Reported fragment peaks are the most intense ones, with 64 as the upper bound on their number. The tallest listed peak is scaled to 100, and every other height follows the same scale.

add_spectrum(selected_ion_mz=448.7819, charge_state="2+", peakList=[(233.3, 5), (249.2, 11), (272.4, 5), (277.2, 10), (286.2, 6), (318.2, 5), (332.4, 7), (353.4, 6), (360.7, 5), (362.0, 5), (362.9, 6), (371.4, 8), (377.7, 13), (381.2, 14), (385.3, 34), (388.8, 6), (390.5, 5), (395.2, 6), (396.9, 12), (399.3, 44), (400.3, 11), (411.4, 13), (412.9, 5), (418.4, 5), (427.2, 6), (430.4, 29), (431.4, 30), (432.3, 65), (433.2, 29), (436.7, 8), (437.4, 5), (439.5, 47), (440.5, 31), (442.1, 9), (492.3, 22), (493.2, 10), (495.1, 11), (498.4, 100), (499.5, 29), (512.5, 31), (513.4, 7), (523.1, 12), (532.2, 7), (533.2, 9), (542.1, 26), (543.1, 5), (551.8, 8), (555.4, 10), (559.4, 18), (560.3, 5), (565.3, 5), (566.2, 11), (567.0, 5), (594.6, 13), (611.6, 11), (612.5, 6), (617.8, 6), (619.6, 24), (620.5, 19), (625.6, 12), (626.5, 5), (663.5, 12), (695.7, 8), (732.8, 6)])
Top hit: GDLIIIPR
Reliability: 95%
Other candidates: none in contention
Mods: none | Molecular formula: C41H73N11O11 | Calculated mass: 895.5491 Da | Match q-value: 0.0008 | Protein: Germin-like protein (SELMODRAFT_229747, D8TCF8) | Position in protein: 141-148 | Taxon: Selaginella moellendorffii | Order not shown by the fragments: G1-L3, P7-R8
Fragment annotation: 498.4: y4 | 439.5: prec-H2O++ | 399.3: b4 | 385.3: y3 | 512.5: b5 | 499.5: y4 isotope | 381.2: b4-H2O | 625.6: b6 | 611.6: y5 | 400.3: b4 isotope | 513.4: b5 isotope | 286.2: b3 | 612.5: y5 isotope | 626.5: b6 isotope | 272.4: y2

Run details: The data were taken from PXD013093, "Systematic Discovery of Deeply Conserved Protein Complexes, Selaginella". The analysed material came from Selaginella moellendorffii. Recorded for this sample: run type: fraction series; material: green tissue; extract: native protein extract, size exclusion chromatography; fraction: SEC fraction 04. For digestion, trypsin was used. These spectra were measured on Orbitrap Fusion Lumos. Fragment tolerance: 0.5 m/z.